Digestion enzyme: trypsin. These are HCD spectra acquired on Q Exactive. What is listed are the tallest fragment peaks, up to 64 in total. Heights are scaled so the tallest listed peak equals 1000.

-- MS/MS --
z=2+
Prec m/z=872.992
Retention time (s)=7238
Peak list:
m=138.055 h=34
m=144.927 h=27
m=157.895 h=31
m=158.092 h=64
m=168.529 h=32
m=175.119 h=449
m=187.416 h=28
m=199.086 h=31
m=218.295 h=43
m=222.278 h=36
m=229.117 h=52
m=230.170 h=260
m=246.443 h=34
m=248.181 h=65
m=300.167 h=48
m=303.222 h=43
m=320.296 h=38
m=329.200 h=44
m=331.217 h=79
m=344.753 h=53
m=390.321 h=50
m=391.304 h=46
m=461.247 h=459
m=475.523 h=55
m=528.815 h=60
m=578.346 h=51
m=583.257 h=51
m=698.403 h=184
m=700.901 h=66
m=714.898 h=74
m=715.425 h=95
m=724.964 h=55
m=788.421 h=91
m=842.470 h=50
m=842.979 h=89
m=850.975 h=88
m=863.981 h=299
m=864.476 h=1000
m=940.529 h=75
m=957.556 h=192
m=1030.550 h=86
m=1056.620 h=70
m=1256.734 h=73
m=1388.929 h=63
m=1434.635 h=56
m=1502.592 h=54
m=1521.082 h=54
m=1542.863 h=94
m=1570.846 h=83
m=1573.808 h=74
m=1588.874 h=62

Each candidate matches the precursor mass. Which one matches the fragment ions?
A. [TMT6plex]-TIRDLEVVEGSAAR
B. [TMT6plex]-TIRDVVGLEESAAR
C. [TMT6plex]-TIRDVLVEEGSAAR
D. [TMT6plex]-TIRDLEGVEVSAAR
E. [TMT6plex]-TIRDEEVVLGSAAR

Pick A, [TMT6plex]-TIRDLEVVEGSAAR.

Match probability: 99%
Fragment annotation:
  175.119 y1
  461.247 y5
  788.421 y8
  1030.550 y10
  331.217 b1
  715.425 b4
  957.556 b6
  1056.620 b7
  528.815 b7(2+)
  578.346 b8(2+)
  714.898 b11(2+)
  1570.846 b13
  158.092 y1-NH3
  300.167 y3-NH3
  698.403 b4-NH3
  940.529 b6-NH3
  303.222 a1
  1542.863 a13
  863.981 precursor-H2O(2+)
  864.476 precursor-NH3(2+)
  229.117 int(DL)
  230.170 whole tag